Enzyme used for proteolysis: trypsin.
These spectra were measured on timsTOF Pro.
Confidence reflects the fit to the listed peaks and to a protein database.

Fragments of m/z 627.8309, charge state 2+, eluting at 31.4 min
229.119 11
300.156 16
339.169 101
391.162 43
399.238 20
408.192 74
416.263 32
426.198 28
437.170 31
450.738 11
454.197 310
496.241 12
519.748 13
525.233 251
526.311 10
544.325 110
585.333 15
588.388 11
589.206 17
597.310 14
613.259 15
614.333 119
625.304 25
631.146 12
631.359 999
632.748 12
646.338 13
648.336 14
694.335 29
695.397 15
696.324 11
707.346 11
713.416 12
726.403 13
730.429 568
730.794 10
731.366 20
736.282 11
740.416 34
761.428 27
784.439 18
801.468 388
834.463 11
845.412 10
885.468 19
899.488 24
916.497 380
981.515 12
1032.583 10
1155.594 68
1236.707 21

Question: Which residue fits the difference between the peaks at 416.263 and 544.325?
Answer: A gap of 128.062 fits glutamine (Q), residue mass 128.059.

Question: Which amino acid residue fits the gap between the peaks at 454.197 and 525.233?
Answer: Subtraction gives 71.036, which matches the residue mass of alanine (A) (71.037).

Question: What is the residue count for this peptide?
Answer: A total of 11 residues.

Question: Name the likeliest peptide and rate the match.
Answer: [Gln->pyro-Glu]-QNLDAVSQQLR, probability 0.99

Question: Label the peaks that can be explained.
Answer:
* 229.119 = LD internal
* 300.156 = LDA internal
* 339.169 = b3
* 399.238 = y3-NH3
* 416.263 = y3
* 437.170 = b4-NH3
* 454.197 = b4
* 525.233 = b5
* 526.311 = y4-H2O
* 544.325 = y4
* 614.333 = y5-NH3
* 631.359 = y5
* 730.429 = y6
* 784.439 = y7-NH3
* 801.468 = y7
* 916.497 = y8

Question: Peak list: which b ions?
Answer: b3, b4 and b5.

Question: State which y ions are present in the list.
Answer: y3, y4, y5, y6, y7 and y8.